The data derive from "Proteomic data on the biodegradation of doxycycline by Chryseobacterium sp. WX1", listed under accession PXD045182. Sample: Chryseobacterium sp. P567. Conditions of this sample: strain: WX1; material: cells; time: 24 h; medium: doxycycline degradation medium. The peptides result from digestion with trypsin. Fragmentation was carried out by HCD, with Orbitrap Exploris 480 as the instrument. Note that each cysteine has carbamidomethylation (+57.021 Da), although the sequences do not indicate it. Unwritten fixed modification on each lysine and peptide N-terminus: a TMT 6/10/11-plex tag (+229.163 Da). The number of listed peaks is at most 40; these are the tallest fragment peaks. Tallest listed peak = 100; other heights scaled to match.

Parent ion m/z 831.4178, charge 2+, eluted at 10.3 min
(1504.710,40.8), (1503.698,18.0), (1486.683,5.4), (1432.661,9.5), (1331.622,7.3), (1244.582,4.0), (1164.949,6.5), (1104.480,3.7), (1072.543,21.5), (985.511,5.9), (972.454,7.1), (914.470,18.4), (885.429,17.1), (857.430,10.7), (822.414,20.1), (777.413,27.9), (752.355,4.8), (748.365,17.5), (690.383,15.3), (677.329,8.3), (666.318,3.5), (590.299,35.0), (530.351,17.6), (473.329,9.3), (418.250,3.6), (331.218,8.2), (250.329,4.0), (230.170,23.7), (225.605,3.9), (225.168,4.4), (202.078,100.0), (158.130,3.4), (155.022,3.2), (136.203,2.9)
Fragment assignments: 230.170 is whole tag, 331.218 is b1, 418.250 is b2, 473.329 is y2, 530.351 is y3, 590.299 is b4, 666.318 is y11²⁺, 677.329 is b5, 690.383 is y4, 748.365 is b6, 777.413 is y5, 822.414 is precursor-H2O²⁺, 857.430 is a7, 885.429 is b7, 914.470 is y6, 972.454 is b8, 985.511 is y7, 1072.543 is y8, 1244.582 is y10, 1331.622 is y11
Peptide: TSGDSAHSCGPK
Match probability: 0.99
PTMs: only the fixed ones | Mass error: -2.1 ppm | Explained intensity: 57% | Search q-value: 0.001 | Order taken from the database: G3-D4, P11-K12